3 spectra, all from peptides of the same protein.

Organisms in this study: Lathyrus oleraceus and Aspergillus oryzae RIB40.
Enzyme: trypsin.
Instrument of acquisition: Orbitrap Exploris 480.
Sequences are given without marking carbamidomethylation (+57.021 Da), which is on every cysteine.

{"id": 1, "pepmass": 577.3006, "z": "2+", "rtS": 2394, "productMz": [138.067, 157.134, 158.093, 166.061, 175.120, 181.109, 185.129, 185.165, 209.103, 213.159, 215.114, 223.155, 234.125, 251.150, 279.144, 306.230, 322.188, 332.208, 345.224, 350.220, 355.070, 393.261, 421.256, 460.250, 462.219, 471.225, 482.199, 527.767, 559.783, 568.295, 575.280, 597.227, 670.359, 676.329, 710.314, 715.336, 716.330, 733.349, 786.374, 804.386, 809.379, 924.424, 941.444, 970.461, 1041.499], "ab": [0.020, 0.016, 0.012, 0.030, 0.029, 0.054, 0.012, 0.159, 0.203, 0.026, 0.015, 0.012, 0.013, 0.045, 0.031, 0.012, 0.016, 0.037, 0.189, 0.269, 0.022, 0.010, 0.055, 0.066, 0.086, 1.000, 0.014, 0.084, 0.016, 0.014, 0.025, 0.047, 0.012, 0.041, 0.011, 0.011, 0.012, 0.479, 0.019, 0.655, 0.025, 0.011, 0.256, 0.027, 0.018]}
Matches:
* VIHAGTDDLGR (0.99)
Fragment matches: 175.120 -> y1 | 345.224 -> y3 | 460.250 -> y4 | 575.280 -> y5 | 676.329 -> y6 | 733.349 -> y7 | 804.386 -> y8 | 941.444 -> y9 | 471.225 -> y9^2 | 527.767 -> y10^2 | 213.159 -> b2 | 350.220 -> b3 | 421.256 -> b4 | 809.379 -> b8 | 158.093 -> y1-NH3 | 215.114 -> y2-NH3 | 715.336 -> y7-H2O | 716.330 -> y7-NH3 | 786.374 -> y8-H2O | 924.424 -> y9-NH3 | 462.219 -> y9-H2O^2 | 332.208 -> b3-H2O | 185.165 -> a2 | 393.261 -> a4 | 568.295 -> precursor-H2O^2 | 181.109 -> internal HA-CO | 209.103 -> internal HA | 223.155 -> internal IH-CO | 251.150 -> internal IH | 322.188 -> internal IHA

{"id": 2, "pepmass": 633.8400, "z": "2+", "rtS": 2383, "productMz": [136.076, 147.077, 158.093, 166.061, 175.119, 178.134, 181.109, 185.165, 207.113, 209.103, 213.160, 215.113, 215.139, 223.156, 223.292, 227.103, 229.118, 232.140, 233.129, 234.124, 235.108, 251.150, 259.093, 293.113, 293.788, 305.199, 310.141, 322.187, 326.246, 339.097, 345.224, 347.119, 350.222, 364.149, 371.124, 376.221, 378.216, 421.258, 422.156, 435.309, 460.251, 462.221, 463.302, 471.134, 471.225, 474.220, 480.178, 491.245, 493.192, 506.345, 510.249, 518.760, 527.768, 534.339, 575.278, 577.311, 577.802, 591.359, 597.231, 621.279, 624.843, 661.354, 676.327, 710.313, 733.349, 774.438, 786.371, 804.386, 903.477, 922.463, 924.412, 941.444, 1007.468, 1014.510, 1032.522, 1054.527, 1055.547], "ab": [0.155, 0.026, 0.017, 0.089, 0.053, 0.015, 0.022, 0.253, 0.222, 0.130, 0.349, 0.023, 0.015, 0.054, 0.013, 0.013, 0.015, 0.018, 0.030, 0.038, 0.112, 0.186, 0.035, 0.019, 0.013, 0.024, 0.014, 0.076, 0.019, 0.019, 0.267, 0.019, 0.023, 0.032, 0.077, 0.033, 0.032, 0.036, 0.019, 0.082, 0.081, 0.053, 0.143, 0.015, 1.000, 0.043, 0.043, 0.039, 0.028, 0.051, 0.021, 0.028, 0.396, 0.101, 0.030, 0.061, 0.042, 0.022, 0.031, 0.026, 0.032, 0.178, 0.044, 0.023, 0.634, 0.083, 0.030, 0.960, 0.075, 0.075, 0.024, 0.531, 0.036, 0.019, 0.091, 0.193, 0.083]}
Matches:
* LVIHAGTDDLGR (0.99)
Fragment matches: 175.119 -> y1 | 232.140 -> y2 | 345.224 -> y3 | 460.251 -> y4 | 575.278 -> y5 | 676.327 -> y6 | 733.349 -> y7 | 804.386 -> y8 | 941.444 -> y9 | 471.225 -> y9^2 | 1054.527 -> y10 | 527.768 -> y10^2 | 213.160 -> b2 | 326.246 -> b3 | 463.302 -> b4 | 534.339 -> b5 | 591.359 -> b6 | 922.463 -> b9 | 158.093 -> y1-NH3 | 215.113 -> y2-NH3 | 786.371 -> y8-H2O | 924.412 -> y9-NH3 | 462.221 -> y9-H2O^2 | 518.760 -> y10-H2O^2 | 185.165 -> a2 | 435.309 -> a4 | 506.345 -> a5 | 624.843 -> precursor-H2O^2 | 181.109 -> internal HA-CO | 209.103 -> internal HA | 223.156 -> internal IH-CO | 229.118 -> internal DL | 251.150 -> internal IH | 322.187 -> internal IHA | 421.258 -> internal VIHA

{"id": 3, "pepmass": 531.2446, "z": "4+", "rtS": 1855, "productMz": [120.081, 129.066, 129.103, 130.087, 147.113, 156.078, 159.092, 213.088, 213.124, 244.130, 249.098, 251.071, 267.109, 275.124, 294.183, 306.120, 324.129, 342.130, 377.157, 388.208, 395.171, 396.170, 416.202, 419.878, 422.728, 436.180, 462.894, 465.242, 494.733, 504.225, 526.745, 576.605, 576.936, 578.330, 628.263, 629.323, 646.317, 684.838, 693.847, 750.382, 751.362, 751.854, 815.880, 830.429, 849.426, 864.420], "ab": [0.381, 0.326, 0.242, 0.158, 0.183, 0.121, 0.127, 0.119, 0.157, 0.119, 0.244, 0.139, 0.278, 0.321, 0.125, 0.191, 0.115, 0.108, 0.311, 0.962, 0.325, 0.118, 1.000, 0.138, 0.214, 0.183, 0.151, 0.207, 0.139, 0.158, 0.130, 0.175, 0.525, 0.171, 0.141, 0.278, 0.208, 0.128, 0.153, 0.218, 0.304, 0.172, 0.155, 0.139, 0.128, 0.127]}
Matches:
* EHGAPEDEN[+0.9840]RHVGDLGNFK (0.95)
Fragment matches: 147.113 -> y1 | 294.183 -> y2 | 465.242 -> y4 | 578.330 -> y5 | 750.382 -> y7 | 629.323 -> y11^2 | 419.878 -> y11^3 | 693.847 -> y12^2 | 462.894 -> y12^3 | 751.362 -> y13^2 | 815.880 -> y14^2 | 864.420 -> y15^2 | 576.605 -> y15^3 | 267.109 -> b2 | 324.129 -> b3 | 395.171 -> b4 | 129.103 -> y1-H2O | 130.087 -> y1-NH3 | 684.838 -> y12-H2O^2 | 249.098 -> b2-H2O | 306.120 -> b3-H2O | 377.157 -> b4-H2O | 628.263 -> b11-H2O^2 | 526.745 -> precursor-H2O^4 | 129.066 -> internal GA | 342.130 -> internal PED | 120.081 -> imm. F

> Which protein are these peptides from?
Superoxide dismutase [Cu-Zn] (sodC, Q877B5, Aspergillus oryzae).

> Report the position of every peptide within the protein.
EHGAPEDENRHVGDLGNFK (71-89), LVIHAGTDDLGR (118-129), VIHAGTDDLGR (119-129).

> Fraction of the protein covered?
Coverage 20% (31/154 residues).